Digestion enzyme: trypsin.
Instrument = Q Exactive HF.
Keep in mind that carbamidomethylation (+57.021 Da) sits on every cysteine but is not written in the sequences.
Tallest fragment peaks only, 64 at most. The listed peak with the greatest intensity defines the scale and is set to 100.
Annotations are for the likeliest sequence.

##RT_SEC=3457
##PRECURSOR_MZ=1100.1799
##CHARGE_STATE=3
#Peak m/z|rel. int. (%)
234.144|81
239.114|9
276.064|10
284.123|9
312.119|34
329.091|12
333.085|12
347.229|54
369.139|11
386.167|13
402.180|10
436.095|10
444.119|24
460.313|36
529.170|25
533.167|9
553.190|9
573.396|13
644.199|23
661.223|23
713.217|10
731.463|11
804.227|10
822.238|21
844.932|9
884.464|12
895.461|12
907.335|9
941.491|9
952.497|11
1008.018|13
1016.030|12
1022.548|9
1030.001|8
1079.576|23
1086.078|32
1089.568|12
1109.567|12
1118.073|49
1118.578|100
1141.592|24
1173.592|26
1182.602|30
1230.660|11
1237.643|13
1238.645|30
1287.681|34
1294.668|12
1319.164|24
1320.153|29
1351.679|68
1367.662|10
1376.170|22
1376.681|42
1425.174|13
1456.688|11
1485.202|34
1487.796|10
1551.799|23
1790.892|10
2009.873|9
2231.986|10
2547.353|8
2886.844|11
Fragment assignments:
234.144	y2 +SK
347.229	y3 +I
460.313	y4 +L
573.396	y5 +L
731.463	y7 +GT
1022.548	y10 +SGM[Oxidation]
1079.576	y11 +G
1237.643	y13 +GT
1294.668	y14 +G
1351.679	y15 +G
1551.799	y17 +SL
844.932	y18^2 +H
895.461	y19^2 +T
1016.030	y21^2 +QI
1089.568	y22^2 +F
1118.073	y23^2 +G
1182.602	y24^2 +Q[Deamidated]
1319.164	y26^2 +CL
1376.681	y27^2 +D
1456.688	y28^2 +C
1485.202	y29^2 +G
822.238	b7
1230.660	y14-CH4SO
1287.681	y15-CH4SO
1086.078	y23-CH4SO^2
1109.567	y23-NH3^2
1173.592	y24-H2O^2
1367.662	y27-H2O^2
312.119	b3-H2O
369.139	b4-H2O
529.170	b5-H2O
644.199	b6-H2O
804.227	b7-H2O
239.114	int. TH
276.064	int. CD
333.085	int. GCD
436.095	int. CDC
1118.578	y23^2 13C
Sequence: EAEGCDCLQ[Deamidated]GFQITHSLGGGTGSGM[Oxidation]GTLLISK
Probability: 0.50
Close rivals: EAEGCDCLQGFQITHSLGGGTGSGM[Oxidation]GTLLISK picked at isotope +1 (prob. 0.45)
A deamidated peptide is hard to tell from a heavier isotope of the unmodified one.